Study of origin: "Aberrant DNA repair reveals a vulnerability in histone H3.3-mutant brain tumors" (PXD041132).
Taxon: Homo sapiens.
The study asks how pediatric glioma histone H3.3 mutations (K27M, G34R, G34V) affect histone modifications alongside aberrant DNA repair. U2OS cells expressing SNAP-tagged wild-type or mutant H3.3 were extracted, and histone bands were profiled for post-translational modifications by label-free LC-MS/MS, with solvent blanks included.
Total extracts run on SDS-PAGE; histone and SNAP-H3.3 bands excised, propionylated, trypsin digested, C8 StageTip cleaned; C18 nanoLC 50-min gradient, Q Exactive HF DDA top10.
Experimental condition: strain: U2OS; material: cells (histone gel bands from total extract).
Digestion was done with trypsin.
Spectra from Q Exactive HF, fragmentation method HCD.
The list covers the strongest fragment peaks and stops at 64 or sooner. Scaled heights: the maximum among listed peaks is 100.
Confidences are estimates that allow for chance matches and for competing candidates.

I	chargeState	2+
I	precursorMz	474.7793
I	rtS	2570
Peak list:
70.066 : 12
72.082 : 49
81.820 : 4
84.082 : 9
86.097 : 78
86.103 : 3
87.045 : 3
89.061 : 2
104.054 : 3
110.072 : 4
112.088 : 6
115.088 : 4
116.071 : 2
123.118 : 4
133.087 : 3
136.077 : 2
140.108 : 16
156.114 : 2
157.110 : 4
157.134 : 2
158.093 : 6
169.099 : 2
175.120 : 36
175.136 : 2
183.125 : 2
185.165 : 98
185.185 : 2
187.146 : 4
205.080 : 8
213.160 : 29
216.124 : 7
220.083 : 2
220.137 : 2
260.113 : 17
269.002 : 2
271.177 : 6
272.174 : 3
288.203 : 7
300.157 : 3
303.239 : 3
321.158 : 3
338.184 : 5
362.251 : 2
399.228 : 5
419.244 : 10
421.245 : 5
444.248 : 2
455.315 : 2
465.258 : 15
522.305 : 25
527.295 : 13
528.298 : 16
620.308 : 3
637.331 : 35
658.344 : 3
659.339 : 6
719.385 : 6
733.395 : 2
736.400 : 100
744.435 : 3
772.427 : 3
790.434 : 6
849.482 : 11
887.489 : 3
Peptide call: VIVDK[+56.0262]YR
Reliability: 90%
Modifications: propionylation on K5 | Chemical formula: C44H73N11O12 | Calculated monoisotopic mass: 947.5440 Da | Precursor error: +0.0 ppm | Protein: 2',3'-cyclic-nucleotide 3'-phosphodiesterase (CNP, P09543) | Residues: 69-75
Peak identities:
- imm(V), 72.08
- imm(L/I), 86.10
- imm(R-NH3), 112.09
- imm(Y), 136.08
- y1-H2O, 157.11
- y1-NH3, 158.09
- y1, 175.12
- a2, 185.17
- b2, 213.16
- DK[+56.0262] internal, 300.16
- y2-NH3, 321.16
- y2, 338.18
- VDK[+56.0262] internal, 399.23
- y3, 522.31
- y4-NH3, 620.31
- y4, 637.33
- y5, 736.40
- y6, 849.48